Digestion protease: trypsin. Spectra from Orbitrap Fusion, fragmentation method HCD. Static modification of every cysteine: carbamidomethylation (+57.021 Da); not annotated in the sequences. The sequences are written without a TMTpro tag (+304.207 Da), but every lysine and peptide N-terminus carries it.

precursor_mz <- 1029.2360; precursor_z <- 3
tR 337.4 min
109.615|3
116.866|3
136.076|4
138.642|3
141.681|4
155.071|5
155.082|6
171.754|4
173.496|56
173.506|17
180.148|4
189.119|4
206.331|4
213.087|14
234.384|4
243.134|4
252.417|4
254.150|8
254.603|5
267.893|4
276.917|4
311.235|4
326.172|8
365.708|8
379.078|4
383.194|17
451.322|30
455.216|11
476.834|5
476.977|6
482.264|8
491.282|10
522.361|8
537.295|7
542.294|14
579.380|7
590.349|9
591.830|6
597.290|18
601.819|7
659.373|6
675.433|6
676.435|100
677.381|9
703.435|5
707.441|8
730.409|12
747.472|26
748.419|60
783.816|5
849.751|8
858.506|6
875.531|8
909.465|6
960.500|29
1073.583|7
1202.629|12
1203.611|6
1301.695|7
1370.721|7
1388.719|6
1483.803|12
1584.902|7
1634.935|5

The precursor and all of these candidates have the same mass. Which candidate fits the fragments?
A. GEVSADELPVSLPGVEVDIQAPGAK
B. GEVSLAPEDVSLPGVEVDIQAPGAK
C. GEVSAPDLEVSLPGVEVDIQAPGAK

Option C: GEVSAPDLEVSLPGVEVDIQAPGAK.

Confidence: 0.99
Fragment matches:
mz,ion
451.322,y(1)
522.361,y(2)
579.380,y(3)
676.435,y(4)
747.472,y(5)
875.531,y(6)
1584.902,y(13)
491.282,b(2)
590.349,b(3)
677.381,b(4)
748.419,b(5)
960.500,b(7)
1073.583,b(8)
1202.629,b(9)
1301.695,b(10)
1388.719,b(11)
858.506,y(6)-NH3
659.373,b(4)-H2O
730.409,b(5)-H2O
1370.721,b(11)-H2O
1483.803,b(12)-H2O
155.082,PG internal
213.087,PD internal
243.134,LE internal
254.150,PGV internal
326.172,PDL internal
383.194,PGVE internal
455.216,PDLE internal
482.264,PGVEV internal
597.290,PGVEVD internal